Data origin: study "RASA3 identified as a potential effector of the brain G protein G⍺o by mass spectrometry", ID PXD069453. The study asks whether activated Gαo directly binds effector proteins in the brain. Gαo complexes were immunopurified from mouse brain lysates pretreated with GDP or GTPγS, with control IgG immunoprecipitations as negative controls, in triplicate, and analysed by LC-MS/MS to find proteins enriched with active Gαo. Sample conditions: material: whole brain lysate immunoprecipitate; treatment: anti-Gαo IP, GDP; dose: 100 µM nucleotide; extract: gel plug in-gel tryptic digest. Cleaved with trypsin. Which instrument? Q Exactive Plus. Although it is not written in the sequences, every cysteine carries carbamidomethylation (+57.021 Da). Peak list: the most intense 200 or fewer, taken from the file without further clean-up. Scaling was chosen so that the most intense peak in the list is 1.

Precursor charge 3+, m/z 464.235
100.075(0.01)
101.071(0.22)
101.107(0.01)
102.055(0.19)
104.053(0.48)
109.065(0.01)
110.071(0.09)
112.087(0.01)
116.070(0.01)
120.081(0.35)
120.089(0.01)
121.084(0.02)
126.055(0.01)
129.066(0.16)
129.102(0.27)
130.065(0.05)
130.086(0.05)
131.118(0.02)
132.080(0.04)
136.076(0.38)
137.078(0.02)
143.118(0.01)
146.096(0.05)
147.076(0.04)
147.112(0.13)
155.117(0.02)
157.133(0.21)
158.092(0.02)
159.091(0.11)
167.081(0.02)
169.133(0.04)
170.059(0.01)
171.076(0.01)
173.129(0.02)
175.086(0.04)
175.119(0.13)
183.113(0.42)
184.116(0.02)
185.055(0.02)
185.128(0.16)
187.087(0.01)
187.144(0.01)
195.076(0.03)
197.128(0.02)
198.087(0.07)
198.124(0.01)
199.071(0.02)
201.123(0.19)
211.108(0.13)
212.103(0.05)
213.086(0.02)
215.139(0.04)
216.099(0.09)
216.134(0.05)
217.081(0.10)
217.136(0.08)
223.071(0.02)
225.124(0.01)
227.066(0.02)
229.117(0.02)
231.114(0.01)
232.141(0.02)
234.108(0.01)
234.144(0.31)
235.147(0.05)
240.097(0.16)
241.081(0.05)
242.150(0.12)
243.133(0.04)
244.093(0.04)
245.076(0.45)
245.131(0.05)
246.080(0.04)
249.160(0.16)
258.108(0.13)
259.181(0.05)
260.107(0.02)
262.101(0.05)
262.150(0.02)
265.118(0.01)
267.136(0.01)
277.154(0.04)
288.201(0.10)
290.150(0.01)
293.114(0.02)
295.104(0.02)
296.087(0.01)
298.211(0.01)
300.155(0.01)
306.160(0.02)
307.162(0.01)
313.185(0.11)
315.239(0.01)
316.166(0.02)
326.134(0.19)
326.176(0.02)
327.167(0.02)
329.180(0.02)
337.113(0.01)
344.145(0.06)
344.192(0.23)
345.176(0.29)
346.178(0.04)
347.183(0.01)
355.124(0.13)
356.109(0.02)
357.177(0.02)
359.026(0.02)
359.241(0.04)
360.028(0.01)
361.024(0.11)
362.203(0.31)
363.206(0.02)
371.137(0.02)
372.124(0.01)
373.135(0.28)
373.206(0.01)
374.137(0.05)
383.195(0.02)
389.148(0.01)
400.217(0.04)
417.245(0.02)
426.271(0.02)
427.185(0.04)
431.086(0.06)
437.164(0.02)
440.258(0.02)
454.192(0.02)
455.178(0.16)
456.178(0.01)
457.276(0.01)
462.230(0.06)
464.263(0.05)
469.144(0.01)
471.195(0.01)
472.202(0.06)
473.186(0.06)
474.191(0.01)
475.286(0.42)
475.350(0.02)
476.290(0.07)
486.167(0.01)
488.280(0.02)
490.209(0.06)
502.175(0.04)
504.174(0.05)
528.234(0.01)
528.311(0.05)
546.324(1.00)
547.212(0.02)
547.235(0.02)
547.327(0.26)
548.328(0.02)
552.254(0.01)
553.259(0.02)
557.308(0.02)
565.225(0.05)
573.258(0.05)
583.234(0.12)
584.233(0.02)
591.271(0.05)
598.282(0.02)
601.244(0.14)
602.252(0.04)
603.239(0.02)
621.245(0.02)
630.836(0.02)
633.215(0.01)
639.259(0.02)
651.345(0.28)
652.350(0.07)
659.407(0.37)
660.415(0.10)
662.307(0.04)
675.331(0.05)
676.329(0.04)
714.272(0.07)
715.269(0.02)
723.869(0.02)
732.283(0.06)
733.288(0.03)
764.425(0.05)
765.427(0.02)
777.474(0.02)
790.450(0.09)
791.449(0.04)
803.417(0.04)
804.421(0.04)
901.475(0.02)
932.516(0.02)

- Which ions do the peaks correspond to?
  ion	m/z
y1 +K	147.112
y2 +S	234.144
y3 +Q	362.203
y4 +I	475.286
y5 +A	546.324
y6 +L	659.407
y7 +M	790.450
b2 +EV	229.117
b3 +D	344.145
b4 +E	473.186
b5 +Q	601.244
b6 +M	732.283
y1-H2O	129.102
y1-NH3	130.086
y2-H2O	216.134
y3-H2O	344.192
y3-NH3	345.176
y4-H2O	457.276
y5-H2O	528.311
y8-NH3	901.475
b2-H2O	211.108
b3-H2O	326.134
b4-H2O	455.178
b5-H2O	583.234
b6-H2O	714.272
a1	102.055
a2	201.123
internal LA-CO	157.133
internal LA	185.128
internal QS-H2O	198.087
internal QS	216.099
internal DE-CO	217.081
internal ML-CO	217.136
internal DE-H2O	227.066
internal EQ-H2O	240.097
internal IQ	242.150
internal DE	245.076
internal ML	245.131
internal EQ	258.108
internal QM	260.107
internal LAI	298.211
internal AIQ	313.185
internal MLA	316.166
internal IQS	329.180
internal DEQ-H2O	355.124
internal EQM-H2O	371.137
internal DEQ	373.135
internal EQM	389.148
internal AIQS	400.217
internal LAIQ	426.271
internal VDEQ	472.202
internal DEQM	504.174
immonium Q	101.071
immonium K	101.107
immonium M	104.053
y2 isotope	235.147
internal DE isotope	246.080
y3-NH3 isotope	346.178
y3-NH3 2nd isotope	347.183
y3 isotope	363.206
internal DEQ isotope	374.137
b4-H2O isotope	456.178
b4 isotope	474.191
y4 isotope	476.290
y5 isotope	547.327
y5 2nd isotope	548.328
b5-H2O isotope	584.233
b5 isotope	602.252
y6 isotope	660.415
b6-H2O isotope	715.269
b6 isotope	733.288
y7 isotope	791.449

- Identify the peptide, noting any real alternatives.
  1. EVDEQMLAIQSK: 0.99

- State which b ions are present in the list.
  b2, b3, b4, b5 and b6.